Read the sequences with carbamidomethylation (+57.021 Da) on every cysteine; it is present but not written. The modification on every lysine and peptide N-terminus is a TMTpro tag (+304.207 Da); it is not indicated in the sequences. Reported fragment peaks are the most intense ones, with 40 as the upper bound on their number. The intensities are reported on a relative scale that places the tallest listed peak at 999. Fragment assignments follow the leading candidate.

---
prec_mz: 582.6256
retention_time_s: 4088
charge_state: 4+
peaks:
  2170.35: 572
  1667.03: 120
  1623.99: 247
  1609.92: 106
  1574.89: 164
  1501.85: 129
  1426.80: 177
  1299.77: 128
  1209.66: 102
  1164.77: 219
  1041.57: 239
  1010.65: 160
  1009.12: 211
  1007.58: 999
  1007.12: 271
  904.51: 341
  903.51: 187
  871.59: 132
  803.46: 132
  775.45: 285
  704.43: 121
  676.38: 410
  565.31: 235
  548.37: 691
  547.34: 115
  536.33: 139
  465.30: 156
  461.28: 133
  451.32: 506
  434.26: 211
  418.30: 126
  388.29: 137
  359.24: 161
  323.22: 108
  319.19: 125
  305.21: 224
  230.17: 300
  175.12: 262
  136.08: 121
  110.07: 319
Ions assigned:
| m/z | ion |
|---|---|
| 305.21 | intact tag |
| 451.32 | y1 |
| 548.37 | y2 |
| 871.59 | y5 |
| 1007.58 | b4-NH3 |
| 1667.03 | b7 |
Call: DKDGKPLLPK, 90%
Molecular formula: C82[13C]28H187N17[15N]8O27
Error: +0.1 ppm
Share of listed intensity explained: 28%
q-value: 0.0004
Protein: Calpastatin (Cast, P51125)
Neutral mass: 2326.473 Da

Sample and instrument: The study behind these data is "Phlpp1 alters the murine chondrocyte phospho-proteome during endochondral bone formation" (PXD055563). The sample analysed here came from Mus musculus. The sample: material: chondrocytes; extract: total protein (unenriched); fraction: 04. Protease used: trypsin. Instrument | Orbitrap Fusion Lumos.